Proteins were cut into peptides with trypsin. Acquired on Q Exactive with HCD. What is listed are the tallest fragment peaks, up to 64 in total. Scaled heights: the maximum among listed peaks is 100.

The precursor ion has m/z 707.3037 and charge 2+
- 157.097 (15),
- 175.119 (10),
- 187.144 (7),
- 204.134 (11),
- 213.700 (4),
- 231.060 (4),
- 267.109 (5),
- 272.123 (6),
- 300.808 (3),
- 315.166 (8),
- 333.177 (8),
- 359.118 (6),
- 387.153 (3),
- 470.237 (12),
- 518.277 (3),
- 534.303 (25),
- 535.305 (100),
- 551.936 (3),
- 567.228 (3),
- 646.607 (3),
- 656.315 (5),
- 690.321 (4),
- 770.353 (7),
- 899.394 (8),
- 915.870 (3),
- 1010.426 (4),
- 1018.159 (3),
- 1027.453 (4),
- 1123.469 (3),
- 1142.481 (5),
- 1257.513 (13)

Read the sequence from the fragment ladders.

The precursor at m/z 707.3037 with charge 2+ has a neutral mass of 1412.593 Da.

y series, read from the C-terminus, starting from water plus a proton (19.018):
y2 204.134: +185.116 = a gap that fits G + K (order open)
y3 333.177: +129.043 = E
y4 470.237: +137.060 = H
y5 656.315: +186.078 = W
y6 770.353: +114.038 = N
y7 899.394: +129.041 = E
y8 1027.453: +128.059 = Q
y9 1142.481: +115.028 = D
y10 1257.513: +115.032 = D
How far from the last y ion to MH+? 156.09 = a gap that fits R, or G + V (order open)

The b ions, taken from the N-terminus, build up from a proton (1.007):
b(n) 157.097: +156.090 = a gap that fits R, or G + V (order open)
b(n) 272.123: +115.026 = D
b(n) 387.153: +115.030 = D

Partial sequence: <gap 156.090>DDQENWHE<gap 185.116>.

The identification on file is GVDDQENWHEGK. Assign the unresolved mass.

156.090: GV, 156.090 by calculation
185.116: GK, 185.116 by calculation
The peptide's calculated mass is 1412.596 Da.

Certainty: 99%
Identified fragments:
ion	m/z
y2	204.134
y3	333.177
y4	470.237
y5	656.315
y6	770.353
y7	899.394
y8	1027.453
y9	1142.481
y10	1257.513
b2	157.097
b3	272.123
b4	387.153
y3-H2O	315.166
y8-NH3	1010.426
int(DDQ)	359.118
int(ENWH)	567.228